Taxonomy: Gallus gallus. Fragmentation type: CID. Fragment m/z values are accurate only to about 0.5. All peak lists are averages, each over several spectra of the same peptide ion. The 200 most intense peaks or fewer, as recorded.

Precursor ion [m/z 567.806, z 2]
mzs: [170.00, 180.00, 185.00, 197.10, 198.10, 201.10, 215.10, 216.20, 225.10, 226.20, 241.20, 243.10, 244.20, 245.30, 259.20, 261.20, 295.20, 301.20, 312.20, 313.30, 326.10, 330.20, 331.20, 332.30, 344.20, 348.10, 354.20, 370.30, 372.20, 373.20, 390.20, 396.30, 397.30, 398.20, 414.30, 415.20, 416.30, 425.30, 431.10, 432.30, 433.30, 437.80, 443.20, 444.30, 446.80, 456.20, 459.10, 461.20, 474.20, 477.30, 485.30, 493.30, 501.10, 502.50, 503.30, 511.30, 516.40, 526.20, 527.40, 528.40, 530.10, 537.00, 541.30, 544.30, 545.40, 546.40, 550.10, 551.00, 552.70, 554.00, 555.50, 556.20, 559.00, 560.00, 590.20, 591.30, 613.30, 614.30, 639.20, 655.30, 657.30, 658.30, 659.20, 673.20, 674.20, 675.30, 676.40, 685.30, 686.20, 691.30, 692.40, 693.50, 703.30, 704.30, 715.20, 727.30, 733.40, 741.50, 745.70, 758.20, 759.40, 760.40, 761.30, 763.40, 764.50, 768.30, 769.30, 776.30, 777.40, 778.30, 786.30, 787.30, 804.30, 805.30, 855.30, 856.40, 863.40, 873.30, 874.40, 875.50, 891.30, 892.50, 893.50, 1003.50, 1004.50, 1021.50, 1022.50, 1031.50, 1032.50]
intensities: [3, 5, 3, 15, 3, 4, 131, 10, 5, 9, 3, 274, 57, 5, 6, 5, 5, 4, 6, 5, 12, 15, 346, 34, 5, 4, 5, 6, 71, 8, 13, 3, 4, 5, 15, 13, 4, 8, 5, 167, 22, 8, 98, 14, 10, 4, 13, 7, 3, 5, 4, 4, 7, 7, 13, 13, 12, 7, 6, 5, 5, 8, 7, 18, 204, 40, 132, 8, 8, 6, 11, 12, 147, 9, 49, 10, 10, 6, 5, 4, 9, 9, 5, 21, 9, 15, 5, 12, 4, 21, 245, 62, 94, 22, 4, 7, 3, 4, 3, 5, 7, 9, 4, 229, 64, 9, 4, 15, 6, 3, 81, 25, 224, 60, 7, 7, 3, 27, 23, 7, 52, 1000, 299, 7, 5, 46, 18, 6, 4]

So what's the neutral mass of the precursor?
The expression (m/z − 1.00728) × 2 evaluates to 1133.597 Da.

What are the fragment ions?
y8+ 892.50
y3+ 331.20
y8+ 13C 893.50
b2+ 243.10
y6+ 692.40
y7+ 763.40
b7+ 804.30
y5+ 545.40
y4+ 432.30
prec-H2O++ 559.00
a2+ 215.10
b4+ 443.20
b6+ 703.30
b7-H2O+ 786.30
b3+ 372.20
y7+ 13C 764.50
y6+ 13C 693.50
b7+ 13C 805.30
y2+ 244.20
b8+ 891.30
b5+ 590.20
y9+ 1021.50
y5+ 13C 546.40
b8-H2O+ 873.30
b7-H2O+ 13C 787.30
b6+ 13C 704.30
y4+ 13C 433.30
y9+ 13C 1022.50
b4+ 13C 444.30
b5+ 13C 591.30
b3+ 13C 373.20

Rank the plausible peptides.
LEEAFITSPK
Chance of being right: 0.99

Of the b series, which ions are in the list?
b2, b3, b4, b5, b6, b7 and b8.

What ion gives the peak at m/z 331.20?
The ion observed at m/z 331.20 is y3+. It represents the last 3 residues (SPK), charge 1+.

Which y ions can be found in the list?
y2, y3, y4, y5, y6, y7, y8 and y9.